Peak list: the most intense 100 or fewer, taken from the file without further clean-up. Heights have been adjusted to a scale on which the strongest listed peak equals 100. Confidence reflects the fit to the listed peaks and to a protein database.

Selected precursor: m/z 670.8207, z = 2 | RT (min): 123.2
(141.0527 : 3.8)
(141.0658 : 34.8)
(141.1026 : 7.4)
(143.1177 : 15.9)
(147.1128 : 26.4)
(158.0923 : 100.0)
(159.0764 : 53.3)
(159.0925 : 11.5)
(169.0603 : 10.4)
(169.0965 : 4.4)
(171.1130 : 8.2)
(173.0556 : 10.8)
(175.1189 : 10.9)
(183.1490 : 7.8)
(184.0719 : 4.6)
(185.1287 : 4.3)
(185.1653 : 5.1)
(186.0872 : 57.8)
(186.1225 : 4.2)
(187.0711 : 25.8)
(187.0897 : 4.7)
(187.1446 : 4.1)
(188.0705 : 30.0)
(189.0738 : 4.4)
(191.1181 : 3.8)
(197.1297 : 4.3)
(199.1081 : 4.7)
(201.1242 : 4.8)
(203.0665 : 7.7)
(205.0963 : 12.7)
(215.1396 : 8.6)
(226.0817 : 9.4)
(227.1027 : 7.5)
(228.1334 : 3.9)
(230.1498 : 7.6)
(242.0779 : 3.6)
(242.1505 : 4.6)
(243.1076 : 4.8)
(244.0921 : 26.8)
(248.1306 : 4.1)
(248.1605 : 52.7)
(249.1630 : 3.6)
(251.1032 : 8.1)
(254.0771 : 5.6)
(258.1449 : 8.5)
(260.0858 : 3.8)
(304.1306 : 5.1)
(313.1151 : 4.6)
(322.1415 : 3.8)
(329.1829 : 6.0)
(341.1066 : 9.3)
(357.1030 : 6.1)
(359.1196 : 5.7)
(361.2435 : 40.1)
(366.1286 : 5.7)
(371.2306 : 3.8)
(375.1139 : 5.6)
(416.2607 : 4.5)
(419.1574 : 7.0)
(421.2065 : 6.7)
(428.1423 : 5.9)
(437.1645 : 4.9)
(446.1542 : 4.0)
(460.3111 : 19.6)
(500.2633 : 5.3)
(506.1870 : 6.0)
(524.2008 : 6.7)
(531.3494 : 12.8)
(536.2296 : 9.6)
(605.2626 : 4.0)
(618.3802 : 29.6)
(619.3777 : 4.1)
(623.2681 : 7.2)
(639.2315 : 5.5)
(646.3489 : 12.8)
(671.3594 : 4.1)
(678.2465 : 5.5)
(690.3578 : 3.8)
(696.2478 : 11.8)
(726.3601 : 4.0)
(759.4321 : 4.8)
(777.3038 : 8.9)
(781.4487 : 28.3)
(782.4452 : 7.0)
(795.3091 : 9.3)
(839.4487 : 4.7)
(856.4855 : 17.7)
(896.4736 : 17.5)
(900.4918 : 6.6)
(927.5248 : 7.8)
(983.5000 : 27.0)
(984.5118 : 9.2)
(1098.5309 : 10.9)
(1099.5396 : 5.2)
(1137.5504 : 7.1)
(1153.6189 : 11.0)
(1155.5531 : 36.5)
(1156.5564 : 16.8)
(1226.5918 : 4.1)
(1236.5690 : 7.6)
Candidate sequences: {"NAGDSDYSAVITK": "99%"}
PTMs: none | Molecular formula: C56H89N15O23 | Explained intensity: 68% | Cleavages seen: 12 of 12 | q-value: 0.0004 | From protein: Leucine/isoleucine/valine transporter subunit, periplasmic-binding component of ABC superfamily (livK1, Q1LKG9) | Organism: Cupriavidus metallidurans | Neutral mass: 1339.627 Da | Termini: one end was not made by the enzyme | Residues whose order the peaks leave open: none
Identified fragments: 147.1128 -> y1; 248.1605 -> y2; 361.2435 -> y3; 460.3111 -> y4; 531.3494 -> y5; 618.3802 -> y6; 781.4487 -> y7; 896.4736 -> y8; 983.5000 -> y9; 1098.5309 -> y10; 1155.5531 -> y11; 1226.5918 -> y12; 186.0872 -> b2; 243.1076 -> b3; 230.1498 -> y2-18; 1137.5504 -> y11-18; 169.0603 -> b2-17; 226.0817 -> b3-17; 341.1066 -> b4-17; 428.1423 -> b5-17; 158.0923 -> a2; 141.0658 -> SA-18 internal; 143.1177 -> AV-28 internal; 159.0764 -> SA internal; 171.1130 -> AV internal; 173.0556 -> GD internal; 187.1446 -> IT-28 internal; 197.1297 -> IT-18 internal; 203.0665 -> DS internal; 215.1396 -> IT internal; 242.0779 -> GDS-18 internal; 244.0921 -> AGD internal; 251.1032 -> YS internal; 258.1449 -> SAV internal; 260.0858 -> GDS internal; 304.1306 -> YSA-18 internal; 322.1415 -> YSA internal; 366.1286 -> SDY internal; 371.2306 -> SAVI internal; 375.1139 -> GDSD internal; 421.2065 -> YSAV internal; 437.1645 -> DYSA internal; 187.0897 -> b2+i; 249.1630 -> y2+i; 619.3777 -> y6+i; 782.4452 -> y7+i; 984.5118 -> y9+i; 1099.5396 -> y10+i; 1156.5564 -> y11+i

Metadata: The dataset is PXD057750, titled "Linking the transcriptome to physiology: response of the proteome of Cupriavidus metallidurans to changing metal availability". The sample derives from Cupriavidus metallidurans CH34. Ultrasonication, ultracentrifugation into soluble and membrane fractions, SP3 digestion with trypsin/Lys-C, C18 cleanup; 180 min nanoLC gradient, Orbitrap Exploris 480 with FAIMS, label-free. Sample conditions: medium: Tris-buffered mineral salt medium with sodium gluconate. Enzymatic digestion was performed using trypsin. Instrument: Orbitrap Exploris 480; fragmentation: HCD.